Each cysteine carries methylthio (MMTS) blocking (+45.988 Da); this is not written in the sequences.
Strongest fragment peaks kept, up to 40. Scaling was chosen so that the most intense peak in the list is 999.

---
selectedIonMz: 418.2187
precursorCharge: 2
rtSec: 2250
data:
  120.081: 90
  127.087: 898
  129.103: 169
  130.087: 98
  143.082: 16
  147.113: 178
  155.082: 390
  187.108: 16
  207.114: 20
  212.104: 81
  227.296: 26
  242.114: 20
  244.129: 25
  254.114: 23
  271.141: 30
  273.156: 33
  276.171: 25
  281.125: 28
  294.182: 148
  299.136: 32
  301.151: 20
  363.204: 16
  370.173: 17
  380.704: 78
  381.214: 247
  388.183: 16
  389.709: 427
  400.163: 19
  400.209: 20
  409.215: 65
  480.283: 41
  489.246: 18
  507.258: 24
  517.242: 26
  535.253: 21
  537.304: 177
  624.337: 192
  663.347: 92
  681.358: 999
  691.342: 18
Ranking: {"GPGSGVSFK": 0.99}
Molecular formula: C37H58N10O12
Calculated mass: 834.4236 Da
Explained intensity: 94%
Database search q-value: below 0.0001
Measured neutral mass: 834.423 Da
Residues the ladder does not order: none
Fragment ions: imm(F) at 120.081, a2 at 127.087, y1-H2O at 129.103, y1-NH3 at 130.087, y1 at 147.113, b2 at 155.082, int. VS at 187.108, b3 at 212.104, int. PGS at 242.114, int. SGV at 244.129, a4 at 271.141, y2-H2O at 276.171, b4-H2O at 281.125, y2 at 294.182, b4 at 299.136, int. GSGV at 301.151, y3-H2O at 363.204, y8-H2O²⁺ at 380.704, y3 at 381.214, y8²⁺ at 389.709, prec-H2O²⁺ at 409.215, y4 at 480.283, y5 at 537.304, y6 at 624.337, y7-H2O at 663.347, y7 at 681.358

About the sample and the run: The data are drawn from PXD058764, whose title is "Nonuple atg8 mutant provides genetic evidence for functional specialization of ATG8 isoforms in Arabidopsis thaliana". Biological source: Arabidopsis thaliana. The sample: strain: Col-0; material: seedlings, 7-day-old; extract: streptavidin pull-down of biotinylated proteins, on-bead trypsin digest. enzyme=trypsin. The measurements used Orbitrap Exploris 480 as the mass spectrometer and HCD for fragmentation.